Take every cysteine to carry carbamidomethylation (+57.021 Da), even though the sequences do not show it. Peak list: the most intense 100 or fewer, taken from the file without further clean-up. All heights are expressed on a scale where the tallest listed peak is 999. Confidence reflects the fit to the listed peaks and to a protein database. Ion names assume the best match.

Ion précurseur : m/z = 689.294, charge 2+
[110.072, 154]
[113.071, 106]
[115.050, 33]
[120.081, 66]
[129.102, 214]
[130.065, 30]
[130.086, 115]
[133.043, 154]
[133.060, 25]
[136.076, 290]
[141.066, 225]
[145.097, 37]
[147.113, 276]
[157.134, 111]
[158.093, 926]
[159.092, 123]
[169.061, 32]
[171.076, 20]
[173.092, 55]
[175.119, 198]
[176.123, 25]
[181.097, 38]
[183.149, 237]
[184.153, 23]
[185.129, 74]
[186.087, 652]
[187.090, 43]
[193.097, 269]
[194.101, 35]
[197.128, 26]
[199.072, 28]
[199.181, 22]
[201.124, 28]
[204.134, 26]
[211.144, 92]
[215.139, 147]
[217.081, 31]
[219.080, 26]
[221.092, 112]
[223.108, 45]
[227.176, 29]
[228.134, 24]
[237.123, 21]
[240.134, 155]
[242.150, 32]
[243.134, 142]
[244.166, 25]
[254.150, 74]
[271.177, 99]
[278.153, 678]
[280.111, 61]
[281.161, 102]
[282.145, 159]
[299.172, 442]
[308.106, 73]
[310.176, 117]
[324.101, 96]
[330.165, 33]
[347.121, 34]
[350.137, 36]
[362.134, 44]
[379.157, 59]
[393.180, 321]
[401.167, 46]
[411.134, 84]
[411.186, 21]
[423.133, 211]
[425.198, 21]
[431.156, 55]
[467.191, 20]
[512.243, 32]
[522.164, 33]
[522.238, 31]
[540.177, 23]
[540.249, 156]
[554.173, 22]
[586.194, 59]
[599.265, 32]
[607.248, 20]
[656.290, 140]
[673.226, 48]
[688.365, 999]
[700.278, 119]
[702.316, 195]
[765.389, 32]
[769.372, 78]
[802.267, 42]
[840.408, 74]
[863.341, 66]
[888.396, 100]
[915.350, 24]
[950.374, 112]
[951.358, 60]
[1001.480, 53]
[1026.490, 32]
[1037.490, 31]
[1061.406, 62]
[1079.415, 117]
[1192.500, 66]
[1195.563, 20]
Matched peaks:
147.113: y(1)
278.153: y(2)
393.180: y(3)
540.249: y(4)
700.278: y(5)
863.341: y(6)
950.374: y(7)
1079.415: y(8)
1192.500: y(9)
186.087: b(2)
299.172: b(3)
129.102: y(1)-H2O
130.086: y(1)-NH3
522.238: y(4)-H2O
1061.406: y(8)-H2O
169.061: b(2)-NH3
281.161: b(3)-H2O
282.145: b(3)-NH3
411.186: b(4)-NH3
158.093: a(2)
271.177: a(3)
157.134: AL-CO internal
185.129: AL internal
199.072: ES-H2O internal
215.139: LE-CO internal
217.081: ES internal
243.134: LE internal
280.111: CF-CO internal
308.106: CF internal
324.101: YC internal
330.165: LES internal
411.134: SYC internal
423.133: CFN(+0.98) internal
540.177: ESYC internal
554.173: CFN(+0.98)M internal
586.194: YCFN(+0.98) internal
120.081: imm(F)
133.043: imm(C(cam))
136.076: imm(Y)
187.090: b(2) 13C
Proposed peptides:
#1 NALESYCFN(+0.98)MK (0.99)
Modifications: deamidation on N9 | Elemental formula: C59H88N14O20S2 | Theoretical neutral mass: 1376.5741 Da | Intensity explained: 57% | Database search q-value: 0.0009 | Measured neutral mass: 1376.573 Da

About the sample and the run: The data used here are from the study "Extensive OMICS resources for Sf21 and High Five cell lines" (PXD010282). Species listed for the study: Spodoptera frugiperda and Trichoplusia ni. The sample: strain: Sf21; material: cells; extract: tryptic peptides, high pH reversed-phase prefractionated; method: MaxQuant Andromeda peak list, HCD FTMS. The sample was digested using trypsin. Where isotope peaks gave a fragment's charge, it was converted to its singly charged m/z.